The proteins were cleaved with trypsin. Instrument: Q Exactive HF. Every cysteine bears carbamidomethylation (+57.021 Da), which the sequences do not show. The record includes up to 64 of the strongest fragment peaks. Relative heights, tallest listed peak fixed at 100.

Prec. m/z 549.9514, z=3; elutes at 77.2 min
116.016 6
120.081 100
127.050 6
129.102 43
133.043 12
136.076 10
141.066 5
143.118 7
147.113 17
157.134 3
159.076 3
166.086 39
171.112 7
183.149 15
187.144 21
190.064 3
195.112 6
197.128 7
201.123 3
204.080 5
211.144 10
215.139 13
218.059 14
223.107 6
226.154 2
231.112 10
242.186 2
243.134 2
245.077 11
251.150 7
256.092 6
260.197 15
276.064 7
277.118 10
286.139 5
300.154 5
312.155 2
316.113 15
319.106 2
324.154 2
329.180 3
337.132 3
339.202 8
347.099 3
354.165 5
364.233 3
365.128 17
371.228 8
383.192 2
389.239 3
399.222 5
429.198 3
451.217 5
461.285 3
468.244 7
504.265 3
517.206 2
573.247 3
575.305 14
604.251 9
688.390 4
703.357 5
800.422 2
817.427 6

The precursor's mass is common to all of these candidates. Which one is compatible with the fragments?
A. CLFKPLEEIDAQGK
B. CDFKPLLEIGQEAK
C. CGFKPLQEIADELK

CGFKPLQEIADELK, choice C. Series b and y, matched ions: 1 for A, 2 for B and 10 for C.

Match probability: 99%
Annotation:
m/z 120.081: imm. F
m/z 129.102: y1-H2O
m/z 147.113: y1
m/z 365.128: b3
m/z 260.197: y2
m/z 316.113: int. ADE
m/z 575.305: y5
m/z 218.059: b2
m/z 133.043: a1
m/z 371.228: y3-H2O
m/z 339.202: int. PLQ
m/z 468.244: int. PLQE
m/z 817.427: y7
m/z 300.154: int. IAD
m/z 703.357: b6
m/z 688.390: y6
m/z 573.247: b5-NH3
m/z 190.064: a2
m/z 429.198: int. EIAD
m/z 504.265: y4
m/z 389.239: y3
m/z 337.132: a3
m/z 242.186: y2-H2O